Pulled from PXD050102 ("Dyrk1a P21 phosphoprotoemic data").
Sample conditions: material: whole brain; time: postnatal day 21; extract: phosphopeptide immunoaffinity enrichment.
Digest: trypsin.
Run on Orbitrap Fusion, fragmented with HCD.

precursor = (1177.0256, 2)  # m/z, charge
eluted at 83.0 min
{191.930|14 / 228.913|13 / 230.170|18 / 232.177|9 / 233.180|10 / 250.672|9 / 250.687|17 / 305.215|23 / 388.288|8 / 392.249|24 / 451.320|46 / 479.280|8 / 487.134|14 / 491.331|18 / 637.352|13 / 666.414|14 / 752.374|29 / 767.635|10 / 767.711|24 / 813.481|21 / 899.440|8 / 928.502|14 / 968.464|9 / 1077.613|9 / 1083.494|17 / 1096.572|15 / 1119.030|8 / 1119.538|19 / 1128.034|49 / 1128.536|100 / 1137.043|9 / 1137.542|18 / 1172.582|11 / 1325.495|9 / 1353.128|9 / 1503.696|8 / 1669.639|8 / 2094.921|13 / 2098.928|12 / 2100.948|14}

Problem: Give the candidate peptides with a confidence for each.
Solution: {"(tmtpro)-SSSADFS(ph)DEDDFSQK(tmtpro)": "very high"}

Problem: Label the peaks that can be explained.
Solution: 305.215: tag ion, 392.249: b1, 451.320: y1, 479.280: b2, 637.352: b4, 666.414: y3, 752.374: b5, 813.481: y4, 899.440: b6, 928.502: y5, 968.464: b7-H3PO4, 1083.494: b8-H3PO4, 1128.034: precursor-H3PO4(2+), 1128.536: precursor-H3PO4(2+) 13C, 1172.582: y7, 1503.696: y10-H3PO4, 1669.639: b12-H2O